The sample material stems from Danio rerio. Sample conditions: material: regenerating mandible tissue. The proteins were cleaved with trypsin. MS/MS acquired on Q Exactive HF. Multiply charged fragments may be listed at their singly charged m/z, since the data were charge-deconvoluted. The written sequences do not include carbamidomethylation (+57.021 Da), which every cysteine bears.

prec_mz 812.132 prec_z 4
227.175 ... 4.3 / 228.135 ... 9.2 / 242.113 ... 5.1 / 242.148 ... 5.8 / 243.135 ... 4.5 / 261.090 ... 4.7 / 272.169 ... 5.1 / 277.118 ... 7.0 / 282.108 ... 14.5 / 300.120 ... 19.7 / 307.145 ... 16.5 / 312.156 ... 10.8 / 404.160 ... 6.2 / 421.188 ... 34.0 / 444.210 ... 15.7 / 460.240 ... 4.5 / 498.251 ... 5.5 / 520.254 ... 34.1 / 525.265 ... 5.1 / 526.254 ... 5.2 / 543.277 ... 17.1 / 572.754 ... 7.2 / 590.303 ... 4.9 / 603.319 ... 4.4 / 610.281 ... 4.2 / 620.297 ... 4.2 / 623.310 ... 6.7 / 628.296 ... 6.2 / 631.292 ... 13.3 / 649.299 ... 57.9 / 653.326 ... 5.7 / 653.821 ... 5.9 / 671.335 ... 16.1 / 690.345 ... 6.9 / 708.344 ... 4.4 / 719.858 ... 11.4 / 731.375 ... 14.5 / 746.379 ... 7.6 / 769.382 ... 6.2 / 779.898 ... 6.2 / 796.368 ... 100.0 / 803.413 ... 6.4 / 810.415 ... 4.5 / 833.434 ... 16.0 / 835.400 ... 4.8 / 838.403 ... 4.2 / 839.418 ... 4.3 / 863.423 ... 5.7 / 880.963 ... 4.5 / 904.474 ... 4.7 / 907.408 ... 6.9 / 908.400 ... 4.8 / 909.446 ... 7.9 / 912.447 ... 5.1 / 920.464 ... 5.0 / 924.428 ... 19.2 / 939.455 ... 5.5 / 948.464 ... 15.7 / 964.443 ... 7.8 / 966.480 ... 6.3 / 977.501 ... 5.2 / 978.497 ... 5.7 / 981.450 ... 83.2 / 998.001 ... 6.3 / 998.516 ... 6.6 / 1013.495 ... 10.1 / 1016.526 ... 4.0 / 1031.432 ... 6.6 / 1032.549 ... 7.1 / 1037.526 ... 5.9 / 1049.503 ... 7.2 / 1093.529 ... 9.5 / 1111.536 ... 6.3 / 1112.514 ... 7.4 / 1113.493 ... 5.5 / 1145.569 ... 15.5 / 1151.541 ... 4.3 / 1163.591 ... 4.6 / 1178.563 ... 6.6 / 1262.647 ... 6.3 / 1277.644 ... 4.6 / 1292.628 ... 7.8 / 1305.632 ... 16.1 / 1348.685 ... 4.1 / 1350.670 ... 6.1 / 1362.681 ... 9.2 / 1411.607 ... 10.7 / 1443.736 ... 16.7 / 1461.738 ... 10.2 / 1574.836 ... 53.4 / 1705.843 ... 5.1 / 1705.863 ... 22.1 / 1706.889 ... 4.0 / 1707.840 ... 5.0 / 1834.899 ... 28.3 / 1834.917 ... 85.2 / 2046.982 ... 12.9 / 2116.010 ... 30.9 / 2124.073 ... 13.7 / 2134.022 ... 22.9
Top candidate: DTINVFPHISHTVIMEPDSMGQFEVNCK
Chance of being right: 99%
Modified residues: only the fixed ones; Theoretical neutral mass: 3244.4991 Da; Intensity explained: 64%; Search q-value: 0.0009; Taxon: Danio rerio; Observed mass: 3244.499 Da
Peak identities: IN internal = 228.135, ME internal = 261.090, FE internal = 277.118, PDS-18 internal = 282.108, PDS internal = 300.120, y2 = 307.145, b3-18 = 312.156, y3-17 = 404.160, y3 = 421.188, b4 = 444.210, y4 = 520.254, b5-18 = 525.265, b5-17 = 526.254, b5 = 543.277, y5-18 = 631.292, y5 = 649.299, b6 = 690.345, b13(2+) = 731.375, b7-18 = 769.382, y6 = 796.368, y7-17 = 907.408, b16-17(2+) = 909.446, y7 = 924.428, b17(2+) = 966.480, y8 = 981.450, b9 = 1037.526, b12 = 1362.681, y12 = 1411.607, b13-18 = 1443.736, b13 = 1461.738, b14 = 1574.836, b15 = 1705.863, b16 = 1834.917, b18 = 2046.982, b19-18 = 2116.010, b19 = 2134.022